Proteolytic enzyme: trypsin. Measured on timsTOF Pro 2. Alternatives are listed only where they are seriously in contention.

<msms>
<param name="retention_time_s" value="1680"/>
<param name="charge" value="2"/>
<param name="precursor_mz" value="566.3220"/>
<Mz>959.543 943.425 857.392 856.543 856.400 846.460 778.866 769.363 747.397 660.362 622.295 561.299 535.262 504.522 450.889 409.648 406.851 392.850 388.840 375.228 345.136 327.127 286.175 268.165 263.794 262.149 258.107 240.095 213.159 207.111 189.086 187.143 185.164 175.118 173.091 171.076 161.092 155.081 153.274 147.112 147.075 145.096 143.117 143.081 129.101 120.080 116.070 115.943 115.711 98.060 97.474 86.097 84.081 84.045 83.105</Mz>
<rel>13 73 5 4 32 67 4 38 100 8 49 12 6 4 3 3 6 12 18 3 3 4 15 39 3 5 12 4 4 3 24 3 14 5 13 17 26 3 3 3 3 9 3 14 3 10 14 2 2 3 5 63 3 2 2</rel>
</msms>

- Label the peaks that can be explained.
  84.081 is imm(K-NH3); 86.097 is imm(L/I); 129.101 is y(1)-H2O; 145.096 is a(2); 147.112 is y(1); 155.081 is b(2)-H2O; 173.091 is b(2); 185.164 is internal IV-CO; 213.159 is internal IV; 268.165 is b(3)-H2O; 286.175 is b(3); 561.299 is y(5); 660.362 is y(6); 747.397 is y(7); 846.460 is y(8); 959.543 is y(9)

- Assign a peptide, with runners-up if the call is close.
  ATIVSVNNSVK
Confidence in the match: firm